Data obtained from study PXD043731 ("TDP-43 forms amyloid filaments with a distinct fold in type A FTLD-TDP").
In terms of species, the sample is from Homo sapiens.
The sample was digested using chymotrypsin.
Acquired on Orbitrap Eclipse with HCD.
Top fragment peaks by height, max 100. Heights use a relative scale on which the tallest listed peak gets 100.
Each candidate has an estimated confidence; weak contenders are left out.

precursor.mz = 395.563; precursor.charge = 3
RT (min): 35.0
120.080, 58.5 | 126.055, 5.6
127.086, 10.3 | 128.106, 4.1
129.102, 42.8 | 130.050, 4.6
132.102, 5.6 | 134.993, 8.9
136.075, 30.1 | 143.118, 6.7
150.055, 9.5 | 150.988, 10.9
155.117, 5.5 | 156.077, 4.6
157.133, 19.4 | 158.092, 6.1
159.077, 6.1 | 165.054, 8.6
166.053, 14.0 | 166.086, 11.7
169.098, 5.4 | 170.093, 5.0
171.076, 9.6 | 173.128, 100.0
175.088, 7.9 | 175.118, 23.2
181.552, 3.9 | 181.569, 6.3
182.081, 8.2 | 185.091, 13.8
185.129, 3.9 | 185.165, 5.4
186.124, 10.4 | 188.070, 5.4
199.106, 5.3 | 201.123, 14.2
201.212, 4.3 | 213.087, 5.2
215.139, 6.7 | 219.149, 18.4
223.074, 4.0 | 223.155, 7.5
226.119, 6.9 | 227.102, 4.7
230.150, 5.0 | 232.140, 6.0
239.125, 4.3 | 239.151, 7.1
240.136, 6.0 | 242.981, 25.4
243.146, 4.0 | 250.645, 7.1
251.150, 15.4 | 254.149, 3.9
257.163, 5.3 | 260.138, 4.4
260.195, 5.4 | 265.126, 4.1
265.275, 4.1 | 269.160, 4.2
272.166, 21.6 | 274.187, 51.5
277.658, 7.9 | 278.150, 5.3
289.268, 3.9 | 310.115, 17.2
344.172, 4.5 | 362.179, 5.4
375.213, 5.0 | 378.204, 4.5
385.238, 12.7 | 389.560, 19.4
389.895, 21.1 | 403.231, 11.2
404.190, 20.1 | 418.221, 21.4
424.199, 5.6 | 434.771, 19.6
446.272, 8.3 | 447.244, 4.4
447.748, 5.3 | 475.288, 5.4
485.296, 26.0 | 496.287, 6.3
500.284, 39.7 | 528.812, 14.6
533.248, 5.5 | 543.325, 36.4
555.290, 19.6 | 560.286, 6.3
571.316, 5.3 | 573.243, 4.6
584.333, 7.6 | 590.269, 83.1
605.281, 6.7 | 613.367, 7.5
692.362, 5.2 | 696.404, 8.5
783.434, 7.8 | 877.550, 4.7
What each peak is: 274.187 -> y2 | 500.284 -> y4 | 485.296 -> y8²⁺ | 175.118 -> y1 | 389.895 -> precursor-H2O³⁺+i | 434.771 -> y7²⁺ | 555.290 -> b5-NH3 | 389.560 -> precursor-H2O³⁺ | 528.812 -> y9²⁺ | 385.238 -> y6²⁺ | 403.231 -> y3 | 277.658 -> b5-H2O²⁺ | 613.367 -> y5 | 250.645 -> y4²⁺ | 496.287 -> internal-RLPE | 158.092 -> y1-NH3 | 257.163 -> y2-NH3 | 278.150 -> b5-NH3²⁺ | 447.244 -> b8-H2O²⁺
Candidates: {"QSTVRLPEVR": "secure"}
Modifications: none
Elemental formula: C50H89N17O16
Explained intensity: 25%
Protein: Immunoglobulin superfamily member 21 (IGSF21, Q96ID5)
Position in protein: 98-107
Protein's organism: Homo sapiens
Neutral mass: 1183.667 Da